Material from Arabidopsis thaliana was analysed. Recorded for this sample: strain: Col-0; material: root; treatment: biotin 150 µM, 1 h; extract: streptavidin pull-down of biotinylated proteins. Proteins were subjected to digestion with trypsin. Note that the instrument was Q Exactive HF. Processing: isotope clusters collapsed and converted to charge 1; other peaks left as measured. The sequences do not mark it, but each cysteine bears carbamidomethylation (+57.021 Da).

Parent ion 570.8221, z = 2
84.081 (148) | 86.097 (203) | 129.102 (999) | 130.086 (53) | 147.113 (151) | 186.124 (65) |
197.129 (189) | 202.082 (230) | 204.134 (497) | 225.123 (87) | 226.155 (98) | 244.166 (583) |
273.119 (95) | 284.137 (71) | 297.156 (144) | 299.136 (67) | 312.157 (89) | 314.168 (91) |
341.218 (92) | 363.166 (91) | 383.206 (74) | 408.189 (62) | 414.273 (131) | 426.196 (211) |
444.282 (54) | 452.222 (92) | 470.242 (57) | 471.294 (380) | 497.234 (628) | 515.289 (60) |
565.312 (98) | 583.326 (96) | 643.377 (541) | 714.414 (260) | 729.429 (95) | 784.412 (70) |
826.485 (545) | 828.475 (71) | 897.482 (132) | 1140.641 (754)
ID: [+27.9949]-GTKPWVSLPK
Confidence: uncertain, 50%
Next best: GT[+27.9949]KPWVSLPK, outside chance, 35%
Precursor neutral mass: 1139.630 Da
Peaks accounted for for the leading candidate: 129.10: y1-H2O, 1140.64: prec, 244.17: y2, 826.49: y7, 86.10: immonium L/I, 147.11: y1, 84.08: immonium K-NH3, 297.16: b3-H2O, 897.48: b8, 226.16: y2-H2O, 583.33: int PWVSL, 729.43: y6, 383.21: int PWV, 470.24: int PWVS, 444.28: y4, 130.09: y1-NH3